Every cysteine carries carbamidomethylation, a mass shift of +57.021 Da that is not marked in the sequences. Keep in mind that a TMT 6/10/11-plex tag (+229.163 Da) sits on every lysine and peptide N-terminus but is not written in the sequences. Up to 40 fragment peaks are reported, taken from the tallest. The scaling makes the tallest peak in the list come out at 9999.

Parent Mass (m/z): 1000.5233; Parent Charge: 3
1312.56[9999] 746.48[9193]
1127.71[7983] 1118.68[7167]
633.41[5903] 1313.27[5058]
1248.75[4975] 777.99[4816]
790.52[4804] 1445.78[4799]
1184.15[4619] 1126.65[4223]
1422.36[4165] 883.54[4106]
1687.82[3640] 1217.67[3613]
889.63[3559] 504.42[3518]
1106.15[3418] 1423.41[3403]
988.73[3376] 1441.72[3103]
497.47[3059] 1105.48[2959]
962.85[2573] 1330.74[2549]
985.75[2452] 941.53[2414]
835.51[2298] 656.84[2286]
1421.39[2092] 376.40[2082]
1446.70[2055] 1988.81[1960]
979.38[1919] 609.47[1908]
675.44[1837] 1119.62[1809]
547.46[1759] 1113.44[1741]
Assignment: FAVQDVNDVLDLEWDQHLEQK (confident, 99%)
Formula: C129[13C]8H209N31[15N]2O42
Calculated mass: 2998.5442 Da
Mass error: +1.3 ppm
Share of listed intensity explained: 70%
Bonds covered: 16 of 20
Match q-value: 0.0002
Source protein: Nuclear pore complex protein Nup214 (NUP214, P35658)
Position in protein: 823-843
Observed mass: 2998.548 Da
Stretches of unproven order: F1-V3, N7-D8, D15-Q16
Ions assigned: 746.48: y4; 1127.71: b17++; 1118.68: b8; 633.41: y3; 1248.75: b19++; 777.99: y10++; 790.52: b5; 1445.78: b11; 1184.15: b18++; 1126.65: y7; 883.54: y5; 1687.82: b13; 1217.67: b9; 889.63: b6; 504.42: y2; 1441.72: y9; 1105.48: y16++; 1330.74: b10; 941.53: y13++; 835.51: y11++ or b13-H2O++; 656.84: y8++ or b10-H2O++; 376.40: y1; 1446.70: b11 isotope; 609.47: b9++; 675.44: b4; 1119.62: b8 isotope; 547.46: b3

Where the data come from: In terms of species, the sample is from Homo sapiens. Protease: trypsin. Instrument and fragmentation method: Orbitrap Fusion Lumos, CID. Fragments were measured at unit resolution, so match them within 0.5 m/z.